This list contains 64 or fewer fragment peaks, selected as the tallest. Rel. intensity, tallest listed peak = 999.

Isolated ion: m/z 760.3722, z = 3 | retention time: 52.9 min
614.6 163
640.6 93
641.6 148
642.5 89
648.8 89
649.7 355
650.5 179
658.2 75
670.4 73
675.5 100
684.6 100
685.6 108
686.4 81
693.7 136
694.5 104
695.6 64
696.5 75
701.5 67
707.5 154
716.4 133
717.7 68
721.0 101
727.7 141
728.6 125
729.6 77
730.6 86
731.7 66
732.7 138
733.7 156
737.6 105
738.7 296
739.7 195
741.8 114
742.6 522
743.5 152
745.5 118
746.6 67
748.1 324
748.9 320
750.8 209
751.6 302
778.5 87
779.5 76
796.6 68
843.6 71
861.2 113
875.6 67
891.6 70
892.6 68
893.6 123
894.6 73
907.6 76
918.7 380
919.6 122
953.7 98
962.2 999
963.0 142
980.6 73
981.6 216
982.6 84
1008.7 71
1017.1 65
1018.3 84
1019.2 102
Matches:
#1 AGDISDEELENSKLALVNSM(+15.99)K (prob. 0.99)
Error: -2.2 ppm
Share of listed intensity explained: 30%
Backbone bonds with an ion: 9 of 20
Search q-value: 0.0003
Observed mass: 2278.095 Da
Residues whose order the peaks leave open: A1-I4, E8-L9, E10-K13, V17-K21
Labelled peaks:
614.6 163 ?
640.6 93 ?
641.6 148 ?
642.5 89 ?
648.8 89 ?
649.7 355 ?
650.5 179 ?
658.2 75 ?
670.4 73 ?
675.5 100 y12 2+
684.6 100 ?
685.6 108 ?
686.4 81 ?
693.7 136 ?
694.5 104 ?
695.6 64 ?
696.5 75 ?
701.5 67 ?
707.5 154 y6
716.4 133 ?
717.7 68 ?
721.0 101 ?
727.7 141 ?
728.6 125 ?
729.6 77 ?
730.6 86 ?
731.7 66 ?
732.7 138 ?
733.7 156 ?
737.6 105 ?
738.7 296 ?
739.7 195 ?
741.8 114 ?
742.6 522 b14-H2O 2+
743.5 152 ?
745.5 118 ?
746.6 67 ?
748.1 324 ?
748.9 320 ?
750.8 209 ?
751.6 302 b14 2+
778.5 87 ?
779.5 76 ?
796.6 68 y14 2+
843.6 71 b16 2+
861.2 113 y15 2+
875.6 67 ?
891.6 70 y8
892.6 68 ?
893.6 123 ?
894.6 73 ?
907.6 76 ?
918.7 380 y16 2+
919.6 122 ?
953.7 98 ?
962.2 999 y17 2+
963.0 142 ?
980.6 73 ?
981.6 216 ?
982.6 84 ?
1008.7 71 ?
1017.1 65 ?
1018.3 84 ?
1019.2 102 ?

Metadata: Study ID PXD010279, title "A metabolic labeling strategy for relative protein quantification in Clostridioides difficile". Sample from Clostridioides difficile 630. Sample details: strain: 630Δerm; material: cells; extract: cytosolic protein fraction; medium: brain heart infusion (BHI) complex medium; time: late exponential phase; internal standard: 15N-labelled cells grown on 15N-CDCM. The proteins underwent trypsin digestion. The spectra come from LTQ Orbitrap Velos, and fragmentation was by CID. Low-resolution MS/MS; allow 0.5 m/z on fragment masses.